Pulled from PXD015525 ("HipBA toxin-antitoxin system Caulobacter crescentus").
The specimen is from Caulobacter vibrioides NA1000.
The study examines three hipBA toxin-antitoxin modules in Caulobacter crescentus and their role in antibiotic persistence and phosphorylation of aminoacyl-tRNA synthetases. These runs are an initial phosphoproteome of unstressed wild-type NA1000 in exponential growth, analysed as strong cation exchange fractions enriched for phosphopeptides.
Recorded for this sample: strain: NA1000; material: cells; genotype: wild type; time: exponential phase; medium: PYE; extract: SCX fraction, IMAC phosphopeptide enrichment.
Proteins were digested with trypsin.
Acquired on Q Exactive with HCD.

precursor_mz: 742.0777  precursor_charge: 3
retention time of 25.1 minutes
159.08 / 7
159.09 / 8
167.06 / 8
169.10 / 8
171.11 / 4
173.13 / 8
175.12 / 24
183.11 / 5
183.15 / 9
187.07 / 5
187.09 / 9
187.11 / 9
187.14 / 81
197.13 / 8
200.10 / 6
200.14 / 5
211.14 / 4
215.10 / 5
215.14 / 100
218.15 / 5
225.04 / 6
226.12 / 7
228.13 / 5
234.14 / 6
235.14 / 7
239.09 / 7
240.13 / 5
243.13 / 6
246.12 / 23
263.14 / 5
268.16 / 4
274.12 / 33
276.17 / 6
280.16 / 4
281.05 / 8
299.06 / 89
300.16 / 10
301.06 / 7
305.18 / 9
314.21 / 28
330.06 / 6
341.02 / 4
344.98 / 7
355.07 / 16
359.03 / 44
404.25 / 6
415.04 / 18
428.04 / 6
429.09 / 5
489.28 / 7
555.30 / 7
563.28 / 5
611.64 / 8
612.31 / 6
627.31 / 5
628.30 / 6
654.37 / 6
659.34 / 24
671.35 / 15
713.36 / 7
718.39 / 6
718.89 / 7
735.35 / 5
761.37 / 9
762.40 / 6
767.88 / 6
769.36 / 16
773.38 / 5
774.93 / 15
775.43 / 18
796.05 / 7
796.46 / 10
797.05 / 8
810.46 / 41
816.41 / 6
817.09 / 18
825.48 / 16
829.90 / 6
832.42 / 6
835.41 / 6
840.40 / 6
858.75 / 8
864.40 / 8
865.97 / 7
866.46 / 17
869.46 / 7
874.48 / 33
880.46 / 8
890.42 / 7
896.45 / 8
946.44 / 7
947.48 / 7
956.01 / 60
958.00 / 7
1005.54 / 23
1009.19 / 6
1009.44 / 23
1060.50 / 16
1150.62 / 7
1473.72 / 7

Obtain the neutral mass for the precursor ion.
The calculation (m/z − 1.00728) × 3 returns 2223.211 Da.

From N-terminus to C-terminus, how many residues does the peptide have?
The peptide is 20 residues long.

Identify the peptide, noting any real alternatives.
TLVYQALERPPMPPVQVSAK
Reliability: 0.99
Other possibilities: none

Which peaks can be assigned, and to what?
218.15 [y(2)] | 305.18 [y(3)] | 404.25 [y(4)] | 825.48 [y(8)] | 1150.62 [y(11)] | 718.39 [y(13)++] | 774.93 [y(14)++] | 810.46 [y(15)++] | 874.48 [y(16)++] | 956.01 [y(17)++] | 1005.54 [y(18)++] | 215.14 [b(2)] | 314.21 [b(3)] | 200.14 [y(2)-H2O] | 865.97 [y(16)-NH3++] | 197.13 [b(2)-H2O] | 659.34 [b(6)-NH3] | 187.14 [a(2)] | 718.89 [y(13)++ M+1]

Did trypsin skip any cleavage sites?
No site was missed.

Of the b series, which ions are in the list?
b2 and b3.

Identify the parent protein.
Beta-lactamase family protein (CCNA_01638, A0A0H3C8K6), residues 434 to 453.